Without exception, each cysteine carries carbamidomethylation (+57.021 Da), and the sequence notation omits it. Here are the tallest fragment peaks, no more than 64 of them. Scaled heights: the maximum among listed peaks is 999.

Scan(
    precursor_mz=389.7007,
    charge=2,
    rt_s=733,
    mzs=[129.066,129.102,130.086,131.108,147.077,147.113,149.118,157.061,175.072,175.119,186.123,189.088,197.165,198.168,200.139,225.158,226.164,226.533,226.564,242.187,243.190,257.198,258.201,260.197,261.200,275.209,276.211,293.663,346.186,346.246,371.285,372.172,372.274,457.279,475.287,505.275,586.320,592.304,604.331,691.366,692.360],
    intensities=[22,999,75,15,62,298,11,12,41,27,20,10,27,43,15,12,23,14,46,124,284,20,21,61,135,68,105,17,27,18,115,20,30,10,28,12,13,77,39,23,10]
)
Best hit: SSEEAKK (prob. 0.99)
Chemical formula: C31H55N9O14
Calculated monoisotopic mass: 777.3868 Da
Precursor mass error: -0.0 ppm
Source protein: Response regulator containing a CheY-like receiver domain and an HD-GYP domain (Ferpe_1933, H9UEN9)
Location: 54-60
Measured neutral mass: 777.387 Da
Specificity: one end was not made by the enzyme
Residues the ladder does not order: none
Peak identities:
y_1-18: 129.102
y_1: 147.113
y_1-17: 130.086
y_2: 275.209
a_2: 147.077
b_2: 175.072
y_5: 604.331
y_4: 475.287
y_6^2: 346.186
y_6: 691.366
y_2-18: 257.198
y_3: 346.246
y_5-18^2: 293.663
y_5-18: 586.320
b_2-18: 157.061
y_4-18: 457.279

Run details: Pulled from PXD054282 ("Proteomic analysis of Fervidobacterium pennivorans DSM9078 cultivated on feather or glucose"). Sample origin: Fervidobacterium pennivorans DSM 9078. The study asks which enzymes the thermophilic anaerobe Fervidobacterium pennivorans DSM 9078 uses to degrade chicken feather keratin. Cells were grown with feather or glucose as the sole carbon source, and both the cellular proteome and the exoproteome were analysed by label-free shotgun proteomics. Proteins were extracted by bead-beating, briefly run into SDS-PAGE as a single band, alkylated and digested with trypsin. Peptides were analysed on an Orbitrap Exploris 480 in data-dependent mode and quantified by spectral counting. The sample: strain: DSM 9078; genome: CP003260. Enzyme: trypsin. These spectra were measured on Orbitrap Exploris 480.